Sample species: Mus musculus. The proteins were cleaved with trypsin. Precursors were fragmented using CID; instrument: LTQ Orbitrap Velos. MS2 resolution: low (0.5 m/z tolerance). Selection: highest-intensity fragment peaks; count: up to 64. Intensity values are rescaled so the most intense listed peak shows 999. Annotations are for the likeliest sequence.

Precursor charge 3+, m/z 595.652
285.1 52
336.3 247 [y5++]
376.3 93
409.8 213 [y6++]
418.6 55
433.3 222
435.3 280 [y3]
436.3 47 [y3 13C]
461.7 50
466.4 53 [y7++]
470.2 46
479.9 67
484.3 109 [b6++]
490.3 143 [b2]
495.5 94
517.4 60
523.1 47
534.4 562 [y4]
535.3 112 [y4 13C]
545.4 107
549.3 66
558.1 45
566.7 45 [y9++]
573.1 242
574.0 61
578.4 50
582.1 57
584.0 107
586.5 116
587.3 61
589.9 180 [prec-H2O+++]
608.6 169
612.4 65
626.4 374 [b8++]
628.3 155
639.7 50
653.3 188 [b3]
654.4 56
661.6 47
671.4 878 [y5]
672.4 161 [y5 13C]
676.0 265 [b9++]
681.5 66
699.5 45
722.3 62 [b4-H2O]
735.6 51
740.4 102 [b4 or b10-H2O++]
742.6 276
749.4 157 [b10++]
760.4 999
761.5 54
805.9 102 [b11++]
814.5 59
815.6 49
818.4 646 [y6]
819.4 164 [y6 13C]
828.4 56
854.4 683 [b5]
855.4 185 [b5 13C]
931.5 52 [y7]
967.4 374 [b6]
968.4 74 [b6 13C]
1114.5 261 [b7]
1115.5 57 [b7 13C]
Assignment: (tmt)-EMYSNIFHVFIR 0.99
Elemental formula: C81[13C]4H126N19[15N]O20S | Theoretical neutral mass: 1783.9283 Da | Bonds covered: 9 of 11 | Source protein: Mitochondrial coenzyme A transporter SLC25A42 (Slc25a42, Q8R0Y8) | Protein positions: 165-176 | Taxon: Mus musculus | Observed mass: 1783.934 Da | Order taken from the database: E1-M2, S4-N5